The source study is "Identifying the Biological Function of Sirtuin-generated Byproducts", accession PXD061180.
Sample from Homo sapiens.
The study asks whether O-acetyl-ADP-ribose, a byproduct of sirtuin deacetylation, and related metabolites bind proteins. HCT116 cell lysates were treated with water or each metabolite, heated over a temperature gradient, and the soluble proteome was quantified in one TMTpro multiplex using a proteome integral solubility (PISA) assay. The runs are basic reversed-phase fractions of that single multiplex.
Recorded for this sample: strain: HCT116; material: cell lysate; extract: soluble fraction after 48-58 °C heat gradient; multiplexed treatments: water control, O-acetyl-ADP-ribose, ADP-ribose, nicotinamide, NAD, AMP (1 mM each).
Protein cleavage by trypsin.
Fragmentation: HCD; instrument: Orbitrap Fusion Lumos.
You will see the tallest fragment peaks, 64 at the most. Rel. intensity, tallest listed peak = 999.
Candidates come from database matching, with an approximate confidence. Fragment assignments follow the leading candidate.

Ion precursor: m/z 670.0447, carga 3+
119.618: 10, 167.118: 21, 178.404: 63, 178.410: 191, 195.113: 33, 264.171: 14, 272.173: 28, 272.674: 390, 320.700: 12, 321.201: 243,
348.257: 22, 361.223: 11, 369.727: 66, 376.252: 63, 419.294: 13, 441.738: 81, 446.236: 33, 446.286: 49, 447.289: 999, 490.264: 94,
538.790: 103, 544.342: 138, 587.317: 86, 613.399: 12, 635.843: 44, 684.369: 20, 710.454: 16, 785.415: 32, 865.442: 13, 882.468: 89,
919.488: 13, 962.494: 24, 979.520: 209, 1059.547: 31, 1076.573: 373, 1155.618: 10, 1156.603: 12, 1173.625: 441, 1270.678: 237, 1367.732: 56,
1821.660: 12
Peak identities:
167.118 PP-CO internal
195.113 PP internal
272.173 y2
348.257 a1
376.252 b1
419.294 a2
441.738 y8 2+
446.236 y4
447.289 b2
490.264 y9 2+
538.790 y10 2+
544.342 b3
587.317 y11 2+
635.843 y12 2+
684.369 y13 2+
785.415 y7
865.442 y8-NH3
882.468 y8
962.494 y9-NH3
979.520 y9
1059.547 y10-NH3
1076.573 y10
1155.618 y11-H2O
1156.603 y11-NH3
1173.625 y11
1270.678 y12
1367.732 y13
First choice: (+304.21)-AAPPPPPPPPPLESSPR (99%)
Monoisotopic mass: 2007.1114 Da; Precursor error: +0.4 ppm; Bond coverage: 12 of 16; Source protein: E3 ubiquitin-protein ligase UBR4 (UBR4, Q5T4S7); Location: 606-622; Species: Homo sapiens; Order not fixed by the main ion series: P11-E13, P16-R17